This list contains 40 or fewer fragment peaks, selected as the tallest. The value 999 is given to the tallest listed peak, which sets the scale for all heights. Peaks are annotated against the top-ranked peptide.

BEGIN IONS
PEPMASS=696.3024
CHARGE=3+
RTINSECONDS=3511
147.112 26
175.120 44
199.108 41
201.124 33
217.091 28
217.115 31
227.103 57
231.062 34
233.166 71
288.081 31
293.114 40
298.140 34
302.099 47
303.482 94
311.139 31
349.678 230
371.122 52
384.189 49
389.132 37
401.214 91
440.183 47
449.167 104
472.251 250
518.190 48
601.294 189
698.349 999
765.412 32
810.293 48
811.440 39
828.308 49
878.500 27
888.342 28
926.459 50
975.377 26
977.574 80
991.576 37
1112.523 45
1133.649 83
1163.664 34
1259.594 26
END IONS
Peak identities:
* 175.120 = y1+
* 401.214 = y3+
* 472.251 = y4+
* 601.294 = y5+
* 698.349 = y6+
* 349.678 = y6++
* 811.440 = y7+
* 926.459 = y8+
* 1112.523 = y10+
* 1259.594 = y11+
* 231.062 = b2+
* 288.081 = b3+
* 389.132 = b4+
* 828.308 = b7+
* 975.377 = b8+
* 384.189 = y3-NH3+
* 371.122 = b4-H2O+
* 518.190 = b5-H2O+
* 810.293 = b7-H2O+
* 199.108 = internal-PE-CO
* 227.103 = internal-PE
* 293.114 = internal-YE
* 298.140 = internal-PEA
* 302.099 = internal-GED
* 311.139 = internal-FY
* 440.183 = internal-FYE
* 449.167 = internal-FGED
Shortlist:
  DDGTFYEFGEDIPEAPER (almost certain)
Elemental formula: C92H127N21O35; Monoisotopic mass: 2085.8803 Da; Error: +2.4 ppm; Explained intensity: 82%; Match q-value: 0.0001; Measured neutral mass: 2085.885 Da; Order not fixed by the main ion series: F5-E7, G9-E10, P16-E17

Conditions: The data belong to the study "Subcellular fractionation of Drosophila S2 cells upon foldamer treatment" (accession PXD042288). The sample under study is from Drosophila melanogaster. Experimental condition: material: cultured cells; medium: Schneider's Drosophila medium; time: 48 h. The protein sample was treated with trypsin for digestion. Tandem mass spectra were obtained on Q Exactive HF by means of HCD fragmentation.